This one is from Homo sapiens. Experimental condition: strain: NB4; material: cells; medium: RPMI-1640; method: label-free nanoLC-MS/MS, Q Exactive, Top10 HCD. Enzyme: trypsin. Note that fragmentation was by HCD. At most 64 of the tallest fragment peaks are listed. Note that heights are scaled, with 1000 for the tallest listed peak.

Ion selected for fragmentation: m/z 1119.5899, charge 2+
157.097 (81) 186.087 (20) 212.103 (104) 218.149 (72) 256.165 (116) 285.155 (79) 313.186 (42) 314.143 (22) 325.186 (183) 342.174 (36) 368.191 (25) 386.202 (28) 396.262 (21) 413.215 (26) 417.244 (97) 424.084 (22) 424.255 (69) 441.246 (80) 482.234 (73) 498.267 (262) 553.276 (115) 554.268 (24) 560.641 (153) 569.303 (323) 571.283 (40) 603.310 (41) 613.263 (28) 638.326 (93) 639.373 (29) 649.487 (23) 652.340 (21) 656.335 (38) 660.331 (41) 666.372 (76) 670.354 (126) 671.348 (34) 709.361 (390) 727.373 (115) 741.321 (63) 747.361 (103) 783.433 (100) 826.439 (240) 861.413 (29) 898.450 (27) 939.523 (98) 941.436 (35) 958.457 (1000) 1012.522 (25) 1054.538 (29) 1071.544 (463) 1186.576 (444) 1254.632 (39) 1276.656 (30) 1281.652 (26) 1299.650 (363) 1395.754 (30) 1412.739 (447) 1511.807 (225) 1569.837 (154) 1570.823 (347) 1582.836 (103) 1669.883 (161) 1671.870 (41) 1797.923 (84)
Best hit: [Carbamyl]-LVGQGASAVLLDLPNSGGEAQAK
Certainty: confident, 99%
Modifications: carbamylation on the N-terminus
Chemical formula: C95H160N28O34
Calculated monoisotopic mass: 2237.1652 Da
Protein match: 3-hydroxyacyl-CoA dehydrogenase type-2 (HSD17B10, Q99714)
Protein positions: 30-52
Species: Homo sapiens
Observed mass: 2237.165 Da
Peaks accounted for: b1 at 157.10, internal GQ at 186.09, internal PN at 212.10, y2 at 218.15, b2 at 256.17, internal VGQ at 285.16, b3 at 313.19, internal GQGA at 314.14, internal LPN at 325.19, internal VGQG at 342.17, y4 at 417.24, b4 at 441.25, b5 at 498.27, b6 at 569.30, y6 at 603.31, b7-18 at 638.33, b7 at 656.34, y7 at 660.33, b8-18 at 709.36, b8 at 727.37, y8 at 747.36, b9 at 826.44, y9 at 861.41, b10 at 939.52, y10-17 at 941.44, y10 at 958.46, y11 at 1071.54, y12 at 1186.58, y13-18 at 1281.65, y13 at 1299.65, y14 at 1412.74, y15 at 1511.81, y16 at 1582.84, y17 at 1669.88, y19 at 1797.92